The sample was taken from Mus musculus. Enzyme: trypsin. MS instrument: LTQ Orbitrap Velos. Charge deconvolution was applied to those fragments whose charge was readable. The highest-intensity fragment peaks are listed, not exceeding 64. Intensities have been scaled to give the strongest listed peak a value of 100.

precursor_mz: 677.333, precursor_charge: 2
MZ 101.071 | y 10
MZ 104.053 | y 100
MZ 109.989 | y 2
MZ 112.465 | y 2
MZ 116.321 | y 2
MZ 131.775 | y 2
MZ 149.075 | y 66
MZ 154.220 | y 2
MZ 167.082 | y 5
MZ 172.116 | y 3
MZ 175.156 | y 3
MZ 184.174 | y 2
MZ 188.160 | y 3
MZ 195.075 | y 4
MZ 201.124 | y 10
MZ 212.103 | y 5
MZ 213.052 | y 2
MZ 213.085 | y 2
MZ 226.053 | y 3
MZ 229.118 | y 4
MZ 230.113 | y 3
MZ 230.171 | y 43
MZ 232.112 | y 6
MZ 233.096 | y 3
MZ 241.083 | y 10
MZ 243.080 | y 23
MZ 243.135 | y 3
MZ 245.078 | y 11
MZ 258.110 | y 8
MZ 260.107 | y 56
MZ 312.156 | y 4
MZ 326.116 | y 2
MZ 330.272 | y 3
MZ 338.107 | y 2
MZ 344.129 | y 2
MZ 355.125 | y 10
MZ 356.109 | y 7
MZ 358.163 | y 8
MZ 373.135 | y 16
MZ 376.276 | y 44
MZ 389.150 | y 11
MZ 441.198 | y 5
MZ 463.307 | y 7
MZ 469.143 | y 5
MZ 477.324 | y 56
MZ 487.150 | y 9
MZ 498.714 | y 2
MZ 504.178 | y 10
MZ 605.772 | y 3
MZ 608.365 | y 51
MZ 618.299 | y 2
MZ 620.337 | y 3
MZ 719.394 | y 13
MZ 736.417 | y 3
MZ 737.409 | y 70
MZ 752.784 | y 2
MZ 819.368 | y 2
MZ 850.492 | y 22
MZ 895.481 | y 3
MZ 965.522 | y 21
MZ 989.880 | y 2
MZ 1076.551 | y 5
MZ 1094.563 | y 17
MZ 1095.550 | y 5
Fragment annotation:
y1 +K[+229.1629]: 376.276
y2 +T: 477.324
y3 +M: 608.365
y4 +E: 737.409
y5 +I: 850.492
y6 +D: 965.522
y7 +E: 1094.563
b2 +MQ: 260.107
b3 +E: 389.150
b4 +D: 504.178
y4-H2O: 719.394
y7-H2O: 1076.551
b2-NH3: 243.080
b4-NH3: 487.150
a2: 232.112
int DI-CO: 201.124
int DI: 229.118
int QE-CO: 230.113
int MT: 233.096
int IE: 243.135
int ED: 245.078
int QE: 258.110
int QED-H2O: 355.125
int EDI: 358.163
int QED: 373.135
imm(Q): 101.071
imm(M): 104.053
tag ion: 230.171
Sequences that fit:
1) MQEDIEMTK[+229.1629]: 99%
Modified residues: a TMT 6/10/11-plex tag on K9; Chemical formula: C53[13C]4H97N12[15N]O20S2; Theoretical neutral mass: 1352.6519 Da; Matched intensity: 78%; Bonds covered: 7 of 8; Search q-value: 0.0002